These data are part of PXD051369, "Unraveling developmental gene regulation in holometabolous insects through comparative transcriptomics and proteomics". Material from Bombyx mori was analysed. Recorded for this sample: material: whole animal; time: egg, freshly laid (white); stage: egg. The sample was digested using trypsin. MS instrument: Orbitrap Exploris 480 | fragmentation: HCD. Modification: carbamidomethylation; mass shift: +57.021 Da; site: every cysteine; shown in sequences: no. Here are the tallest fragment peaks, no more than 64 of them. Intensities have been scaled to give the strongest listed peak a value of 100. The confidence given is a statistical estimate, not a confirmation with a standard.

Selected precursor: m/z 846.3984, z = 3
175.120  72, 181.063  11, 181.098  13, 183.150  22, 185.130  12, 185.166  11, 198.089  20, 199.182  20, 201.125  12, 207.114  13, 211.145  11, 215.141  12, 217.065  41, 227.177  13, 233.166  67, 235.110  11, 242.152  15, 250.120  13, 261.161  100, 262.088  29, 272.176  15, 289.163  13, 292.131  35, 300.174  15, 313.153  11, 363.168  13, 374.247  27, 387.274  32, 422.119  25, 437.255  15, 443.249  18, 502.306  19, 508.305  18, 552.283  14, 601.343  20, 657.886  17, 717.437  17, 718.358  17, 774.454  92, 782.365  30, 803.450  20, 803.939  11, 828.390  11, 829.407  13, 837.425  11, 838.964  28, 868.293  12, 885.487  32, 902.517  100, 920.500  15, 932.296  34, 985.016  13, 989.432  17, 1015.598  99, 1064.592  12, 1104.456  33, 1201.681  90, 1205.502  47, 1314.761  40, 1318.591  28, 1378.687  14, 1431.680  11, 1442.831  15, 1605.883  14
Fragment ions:
- 175.12: y1
- 387.27: y3
- 502.31: y4
- 717.44: y6
- 774.45: y7
- 902.52: y8
- 1015.60: y9
- 508.31: y9²⁺
- 1201.68: y10
- 601.34: y10²⁺
- 1314.76: y11
- 657.89: y11²⁺
- 1442.83: y12
- 1605.88: y13
- 803.45: y13²⁺
- 838.96: y14²⁺
- 920.50: y15²⁺
- 985.02: y16²⁺
- 262.09: b2
- 422.12: b3
- 932.30: b7
- 885.49: y8-NH3
- 443.25: y8-NH3²⁺
- 198.09: b2-CH4SO
- 207.11: YA-CO internal
- 235.11: YA internal
- 242.15: QL internal
- 272.18: LW-CO internal
- 292.13: YQ internal
- 300.17: LW internal
- 363.17: AYQ internal
Leading candidate: M(ox)NCM(ox)EYAYQLWLQGSKDIVR
Confidence: confident
Modifications: oxidation on M1 and oxidation on M4; Formula: C110H169N29O34S3; Calculated monoisotopic mass: 2536.1549 Da; Precursor mass error: +7.3 ppm; Backbone bonds with an ion: 16 of 19; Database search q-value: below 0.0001; Precursor neutral mass: 2536.173 Da